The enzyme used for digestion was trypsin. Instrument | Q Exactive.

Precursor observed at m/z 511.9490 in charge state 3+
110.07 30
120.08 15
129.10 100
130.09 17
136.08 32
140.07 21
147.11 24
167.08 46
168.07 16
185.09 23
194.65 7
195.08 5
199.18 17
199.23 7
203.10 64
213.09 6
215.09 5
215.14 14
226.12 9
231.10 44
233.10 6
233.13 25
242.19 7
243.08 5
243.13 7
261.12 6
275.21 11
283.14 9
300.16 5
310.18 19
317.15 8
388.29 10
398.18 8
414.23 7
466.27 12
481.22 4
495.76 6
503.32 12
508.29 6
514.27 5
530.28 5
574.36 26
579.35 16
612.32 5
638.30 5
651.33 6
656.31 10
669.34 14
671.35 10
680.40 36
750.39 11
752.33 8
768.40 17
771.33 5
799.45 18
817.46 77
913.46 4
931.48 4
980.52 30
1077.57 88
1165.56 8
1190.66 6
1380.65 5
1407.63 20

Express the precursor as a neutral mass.
1532.825 Da, obtained as 3 × (m/z − 1.00728).

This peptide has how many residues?
A total of 13 residues.

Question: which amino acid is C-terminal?
K (lysine).

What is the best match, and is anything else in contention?
TEILPYHTLGVYK 99%

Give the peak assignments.
y1-H2O+ 129.10 | y9+ 1077.57 | y7+ 817.46 | a2+ 203.10 | b2+ 231.10 | y6+ 680.40 | imm(Y) 136.08 | y8+ 980.52 | imm(H) 110.07 | int(PY-CO) 233.13 | y1+ 147.11 | y2+ 310.18 | y7-H2O+ 799.45 | y1-NH3+ 130.09 | y5+ 579.35 | int(TL) 215.14 | int(PYHTLG) 669.34 | y4+ 466.27 | int(PYH) 398.18 | int(EI) 243.13 | int(PY) 261.12 | y10+ 1190.66 | b2-H2O+ 213.09 | int(PYHTL) 612.32 | y9-H2O++ 530.28